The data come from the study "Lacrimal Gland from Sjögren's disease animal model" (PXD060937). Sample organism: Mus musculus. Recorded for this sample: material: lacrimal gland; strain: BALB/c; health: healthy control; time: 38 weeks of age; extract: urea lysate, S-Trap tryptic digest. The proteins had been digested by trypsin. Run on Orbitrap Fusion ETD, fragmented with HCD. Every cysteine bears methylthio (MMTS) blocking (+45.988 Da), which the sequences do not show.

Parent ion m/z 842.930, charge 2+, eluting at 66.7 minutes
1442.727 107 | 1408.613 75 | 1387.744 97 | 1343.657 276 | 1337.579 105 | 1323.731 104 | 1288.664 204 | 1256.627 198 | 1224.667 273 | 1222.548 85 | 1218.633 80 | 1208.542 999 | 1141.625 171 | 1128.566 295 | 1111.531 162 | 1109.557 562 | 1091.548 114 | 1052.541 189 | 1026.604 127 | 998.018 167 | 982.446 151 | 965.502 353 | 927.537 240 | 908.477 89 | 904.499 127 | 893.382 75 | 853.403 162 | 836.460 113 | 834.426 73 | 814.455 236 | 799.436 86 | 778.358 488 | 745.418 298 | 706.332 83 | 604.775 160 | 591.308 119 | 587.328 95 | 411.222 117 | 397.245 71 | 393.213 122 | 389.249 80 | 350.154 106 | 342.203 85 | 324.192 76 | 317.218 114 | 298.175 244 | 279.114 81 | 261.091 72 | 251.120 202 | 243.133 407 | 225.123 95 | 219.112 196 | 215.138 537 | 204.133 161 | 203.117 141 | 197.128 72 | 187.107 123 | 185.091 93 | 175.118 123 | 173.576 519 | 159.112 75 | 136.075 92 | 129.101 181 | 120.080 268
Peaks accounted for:
- 204.133: y2 +GK
- 317.218: y3 +L
- 745.418: y8
- 908.477: y9 +Y
- 965.502: y10 +G
- 1052.541: y11 +S
- 1109.557: y12 +G
- 1256.627: y13 +F
- 1343.657: y14 +S
- 1442.727: y15 +V
- 243.133: b2 +EI
- 342.203: b3 +V
- 129.101: y1-H2O
- 187.107: y2-NH3
- 1091.548: y12-H2O
- 225.123: b2-H2O
- 324.192: b3-H2O
- 411.222: b4-H2O
- 215.138: a2
- 834.426: parent-NH3^2+
- 120.080: F immonium
- 136.075: Y immonium
Possible sequences:
#1 EIVSFGSGYGGNSLLGK (prob. 0.99)
Intensity explained: 38%; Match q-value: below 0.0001; Source protein: Phosphoenolpyruvate carboxykinase [GTP], mitochondrial (Pck2, Q8BH04); Precursor neutral mass: 1683.845 Da